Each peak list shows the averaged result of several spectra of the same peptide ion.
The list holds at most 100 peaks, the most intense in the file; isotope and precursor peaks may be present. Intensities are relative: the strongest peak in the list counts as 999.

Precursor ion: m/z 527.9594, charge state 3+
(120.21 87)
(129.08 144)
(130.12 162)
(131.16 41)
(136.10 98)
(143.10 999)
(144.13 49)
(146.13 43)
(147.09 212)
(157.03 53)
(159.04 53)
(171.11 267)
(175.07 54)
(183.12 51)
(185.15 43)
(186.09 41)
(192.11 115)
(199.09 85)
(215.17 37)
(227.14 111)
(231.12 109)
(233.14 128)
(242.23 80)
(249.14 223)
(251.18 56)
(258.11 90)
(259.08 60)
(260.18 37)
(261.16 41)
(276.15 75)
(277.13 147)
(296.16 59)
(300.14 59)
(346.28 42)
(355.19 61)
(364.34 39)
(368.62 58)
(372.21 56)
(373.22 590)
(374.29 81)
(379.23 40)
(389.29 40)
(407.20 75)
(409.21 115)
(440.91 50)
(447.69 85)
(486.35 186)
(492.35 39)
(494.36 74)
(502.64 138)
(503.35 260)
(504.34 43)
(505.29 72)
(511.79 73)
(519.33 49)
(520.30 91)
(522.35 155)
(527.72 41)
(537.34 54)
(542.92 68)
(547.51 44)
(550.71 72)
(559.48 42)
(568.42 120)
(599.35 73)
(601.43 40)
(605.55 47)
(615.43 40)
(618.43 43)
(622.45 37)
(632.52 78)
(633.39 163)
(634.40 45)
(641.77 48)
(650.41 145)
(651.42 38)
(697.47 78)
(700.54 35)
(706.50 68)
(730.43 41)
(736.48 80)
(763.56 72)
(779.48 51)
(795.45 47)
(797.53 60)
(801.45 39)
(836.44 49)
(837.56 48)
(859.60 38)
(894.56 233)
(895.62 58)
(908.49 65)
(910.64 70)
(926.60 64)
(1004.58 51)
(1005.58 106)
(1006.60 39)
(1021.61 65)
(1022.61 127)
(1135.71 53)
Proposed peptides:
  GLEFLQGTHLLPEK (very high, 99%)
Chemical formula: C73H116N18O21 | Calculated mass: 1580.8562 Da | Order not shown by the fragments: G1-L2, G7-T8
Explained peaks: a2 = 143.10, y3 = 373.22, b2 = 171.11, y8 = 894.56, y1 = 147.09, y4 = 486.35, y1-NH3 = 130.12, precursor-H2O+++ = 522.35, y1-H2O = 129.08, y9 = 1022.61, y10++ = 568.42, y9-NH3 = 1005.58, y2-H2O = 258.11, Imm-F = 120.21, y8++ = 447.69, y3 13C = 374.29, y6 = 736.48, y2 = 276.15, y9++ = 511.79, y5 = 599.35, y12++ = 706.50, y3-H2O = 355.19, b3 = 300.14, y8 13C = 895.62, y10 = 1135.71, b9++ = 492.35, y9-NH3 13C = 1006.60

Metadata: The sample is from Zea mays. Fragmentation: HCD. MS2 resolution: low (0.5 m/z tolerance).